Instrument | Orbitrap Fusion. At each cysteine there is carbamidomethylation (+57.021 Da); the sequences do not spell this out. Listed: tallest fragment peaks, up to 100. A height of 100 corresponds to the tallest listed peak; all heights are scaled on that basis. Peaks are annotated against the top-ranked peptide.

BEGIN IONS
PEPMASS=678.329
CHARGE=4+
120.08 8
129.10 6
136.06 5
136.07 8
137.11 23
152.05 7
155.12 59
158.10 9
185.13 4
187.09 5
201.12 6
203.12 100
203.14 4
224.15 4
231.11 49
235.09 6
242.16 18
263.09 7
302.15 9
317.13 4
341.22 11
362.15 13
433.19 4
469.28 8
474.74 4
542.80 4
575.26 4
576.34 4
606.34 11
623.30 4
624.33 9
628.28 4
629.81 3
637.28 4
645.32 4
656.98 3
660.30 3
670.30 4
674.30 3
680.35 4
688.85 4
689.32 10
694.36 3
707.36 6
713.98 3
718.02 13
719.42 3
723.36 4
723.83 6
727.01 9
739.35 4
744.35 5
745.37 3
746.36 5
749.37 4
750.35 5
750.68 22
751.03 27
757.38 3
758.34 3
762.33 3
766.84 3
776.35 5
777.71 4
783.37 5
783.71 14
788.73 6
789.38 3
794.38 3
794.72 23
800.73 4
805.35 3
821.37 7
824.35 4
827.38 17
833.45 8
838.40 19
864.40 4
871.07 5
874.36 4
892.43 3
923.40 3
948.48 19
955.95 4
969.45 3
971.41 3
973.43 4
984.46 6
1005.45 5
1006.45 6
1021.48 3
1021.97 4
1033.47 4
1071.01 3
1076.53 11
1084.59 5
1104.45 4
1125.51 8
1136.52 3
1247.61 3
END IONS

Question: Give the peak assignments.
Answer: 136.07 = immonium Y | 137.11 = y1-H2O | 185.13 = int AL | 203.12 = a2 | 224.15 = y2-H2O | 231.11 = b2 | 235.09 = int MM-CO | 242.16 = y2 | 263.09 = int MM | 302.15 = int MVA | 341.22 = y3 | 362.15 = b3 | 433.19 = int MMVA | 469.28 = y4 | 474.74 = y8++ | 542.80 = y9++ | 606.34 = y5 | 624.33 = y10++ | 670.30 = y16+++ | 680.35 = y11-NH3++ | 688.85 = y11++ | 689.32 = y17+++ | 719.42 = y6 | 727.01 = y18+++ | 746.36 = y12++ | 750.68 = y19+++ | 751.03 = y19+++ M+1 | 783.71 = y20+++ | 827.38 = y21+++ | 833.45 = y7 | 838.40 = y14++ | 871.07 = y22+++ | 948.48 = y8 | 955.95 = y16-H3PO4++ | 1033.47 = y17++ | 1076.53 = y19-H3PO4++ | 1084.59 = y9 | 1125.51 = y19++ | 1136.52 = b20-H3PO4++

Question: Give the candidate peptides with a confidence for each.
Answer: VMMVALGR(+10)S(ph)PSDEYK(+8)DNLHQVSK(+8), probability 95%

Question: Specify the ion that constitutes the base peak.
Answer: That's a2 at m/z 203.12, in other words the first 2 residues (VM), charge 1+, minus CO.

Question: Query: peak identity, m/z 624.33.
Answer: mz=624.33; ion=y10++; description=the last 10 residues (YKDNLHQVSK), charge 2+

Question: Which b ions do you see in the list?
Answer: b2 and b3.